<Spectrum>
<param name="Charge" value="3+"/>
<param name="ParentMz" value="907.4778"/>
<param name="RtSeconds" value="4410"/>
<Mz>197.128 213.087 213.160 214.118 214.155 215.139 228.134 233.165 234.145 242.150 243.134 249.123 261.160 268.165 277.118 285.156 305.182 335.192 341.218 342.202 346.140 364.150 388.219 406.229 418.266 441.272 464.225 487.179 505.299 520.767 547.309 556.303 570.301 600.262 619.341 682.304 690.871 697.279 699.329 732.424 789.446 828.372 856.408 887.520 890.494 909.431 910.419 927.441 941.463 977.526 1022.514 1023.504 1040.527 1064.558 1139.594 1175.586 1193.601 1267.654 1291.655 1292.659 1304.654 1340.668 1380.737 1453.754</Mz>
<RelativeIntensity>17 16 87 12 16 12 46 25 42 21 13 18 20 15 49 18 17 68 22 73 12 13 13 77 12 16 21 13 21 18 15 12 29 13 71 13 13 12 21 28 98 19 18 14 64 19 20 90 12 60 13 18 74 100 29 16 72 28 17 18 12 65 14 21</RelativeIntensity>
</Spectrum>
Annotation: 213.160 = b2 | 214.118 = NV internal | 214.155 = QL-CO internal | 215.139 = LE-CO internal | 228.134 = VQ internal | 233.165 = LF-CO internal | 234.145 = y2 | 242.150 = QL internal | 243.134 = LE internal | 249.123 = FE-CO internal | 261.160 = LF internal | 277.118 = FE internal | 285.156 = GIN internal | 335.192 = y3 | 341.218 = LVQ internal | 342.202 = b3 | 346.140 = FES-H2O internal | 364.150 = FES internal | 388.219 = y4-H2O | 406.229 = y4 | 441.272 = b4 | 505.299 = y5 | 556.303 = b5 | 619.341 = y6 | 732.424 = y7 | 789.446 = y8 | 856.408 = b8 | 890.494 = y9 | 909.431 = b9-H2O | 910.419 = b9-NH3 | 927.441 = b9 | 977.526 = y10 | 1022.514 = b10-H2O | 1023.504 = b10-NH3 | 1040.527 = b10 | 1064.558 = y11 | 1139.594 = b11 | 1175.586 = y12-H2O | 1193.601 = y12 | 1267.654 = b12 | 1340.668 = y13 | 1380.737 = b13 | 1453.754 = y14
Candidates, best first:
#1 VLEVDGQ(+0.98)NALVQLFESSTGINVATSK (0.60)
#2 VLEVDGQN(+0.98)ALVQLFESSTGINVATSK (0.40)
The peaks do not settle the modification site.
Protein: V-type ATP synthase beta chain (atpB, A3DHP1)
Position in protein: 44-69
Protein's organism: Acetivibrio thermocellus

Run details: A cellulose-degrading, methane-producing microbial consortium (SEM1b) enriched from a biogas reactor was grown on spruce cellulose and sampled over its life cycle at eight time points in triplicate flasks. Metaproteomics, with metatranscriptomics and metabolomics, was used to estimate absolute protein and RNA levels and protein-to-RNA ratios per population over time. The sample: organism: SEM1b microbial consortium (Ruminiclostridium thermocellum, Coprothermobacter proteolyticus, Methanothermobacter thermautotrophicus and others); material: cells from culture; medium: spruce cellulose medium; time: 23 h. Digestion was done with trypsin. Fragmentation: HCD; instrument: Q Exactive.